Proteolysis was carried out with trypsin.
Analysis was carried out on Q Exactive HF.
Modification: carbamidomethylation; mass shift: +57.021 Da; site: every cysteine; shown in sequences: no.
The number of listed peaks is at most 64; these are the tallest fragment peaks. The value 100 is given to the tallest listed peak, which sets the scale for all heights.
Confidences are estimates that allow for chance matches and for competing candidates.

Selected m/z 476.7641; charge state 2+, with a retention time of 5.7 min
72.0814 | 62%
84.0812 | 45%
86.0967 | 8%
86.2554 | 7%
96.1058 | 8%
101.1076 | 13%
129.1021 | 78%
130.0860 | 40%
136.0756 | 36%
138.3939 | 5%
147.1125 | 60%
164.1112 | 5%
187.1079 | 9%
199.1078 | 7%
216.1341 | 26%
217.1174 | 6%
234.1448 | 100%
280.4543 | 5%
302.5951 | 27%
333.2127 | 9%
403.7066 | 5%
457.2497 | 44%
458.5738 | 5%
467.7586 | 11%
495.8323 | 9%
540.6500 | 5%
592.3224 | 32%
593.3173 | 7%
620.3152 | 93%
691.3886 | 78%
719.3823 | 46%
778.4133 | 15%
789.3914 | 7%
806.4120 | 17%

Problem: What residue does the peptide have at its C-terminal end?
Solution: The residue is lysine (K).

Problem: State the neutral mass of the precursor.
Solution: 951.514 Da, the result of (m/z minus 1.00728) times 2.

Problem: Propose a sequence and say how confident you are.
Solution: RGSVGYVSK (confidence 0.99)

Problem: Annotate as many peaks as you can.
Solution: 72.0814 immonium V | 84.0812 immonium K-NH3 | 101.1076 immonium K | 129.1021 y1-H2O | 130.0860 y1-NH3 | 136.0756 immonium Y | 147.1125 y1 | 187.1079 internal SV | 216.1341 y2-H2O | 217.1174 y2-NH3 | 234.1448 y2 | 333.2127 y3 | 403.7066 b8^2 | 457.2497 b5 | 467.7586 p-H2O^2 | 592.3224 a6 | 620.3152 b6 | 691.3886 a7 | 719.3823 b7 | 778.4133 y8-H2O | 789.3914 b8-NH3 | 806.4120 b8